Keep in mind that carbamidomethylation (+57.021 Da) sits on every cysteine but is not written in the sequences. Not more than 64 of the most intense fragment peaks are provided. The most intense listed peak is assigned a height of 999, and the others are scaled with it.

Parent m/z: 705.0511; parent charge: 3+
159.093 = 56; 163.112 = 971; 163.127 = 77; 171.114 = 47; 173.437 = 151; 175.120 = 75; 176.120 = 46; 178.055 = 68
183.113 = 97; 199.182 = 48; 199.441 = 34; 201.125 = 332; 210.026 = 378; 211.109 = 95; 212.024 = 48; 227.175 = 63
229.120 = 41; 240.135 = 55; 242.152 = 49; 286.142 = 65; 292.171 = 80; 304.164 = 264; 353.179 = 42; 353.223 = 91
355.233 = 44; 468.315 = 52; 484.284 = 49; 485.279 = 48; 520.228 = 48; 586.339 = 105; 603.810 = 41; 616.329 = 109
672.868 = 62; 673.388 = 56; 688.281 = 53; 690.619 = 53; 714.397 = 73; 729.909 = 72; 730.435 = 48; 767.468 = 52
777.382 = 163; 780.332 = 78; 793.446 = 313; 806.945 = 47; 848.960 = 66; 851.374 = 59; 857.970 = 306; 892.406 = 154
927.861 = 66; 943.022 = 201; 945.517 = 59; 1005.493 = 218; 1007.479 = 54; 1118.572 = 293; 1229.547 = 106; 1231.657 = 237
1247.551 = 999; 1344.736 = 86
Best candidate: EVGLEGALLILLDKETDER
Conf.: 99%
Other possibilities: n/a
Intensity explained: 43%; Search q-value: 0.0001; Protein match: HEAT repeat-containing protein 5A (HEATR5A, Q86XA9); Location: 1122-1140; Protein's organism: Homo sapiens; Order taken from the database: E1-V2, G6-L8, K14-D17
Interpreted peaks: {"internal GL": 171.114, "y(1)": 175.120, "internal LL-CO": 199.182, "a(2)": 201.125, "b(2)-H2O": 211.109, "internal LL": 227.175, "b(2)": 229.120, "internal GAL": 242.152, "b(3)": 286.142, "y(2)": 304.164, "internal GALL": 355.233, "y(10)^2": 616.329, "y(11)^2": 672.868, "y(6)": 777.382, "y(14)^2": 793.446, "y(15)-H2O^2": 848.960, "y(15)^2": 857.970, "y(7)": 892.406, "y(17)^2": 943.022, "y(8)": 1005.493, "y(9)": 1118.572, "y(10)": 1231.657, "y(11)": 1344.736}

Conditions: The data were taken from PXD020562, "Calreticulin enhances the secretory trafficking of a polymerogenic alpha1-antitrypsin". Species: Homo sapiens. The proteins had been digested by trypsin. Method used for fragmentation: HCD.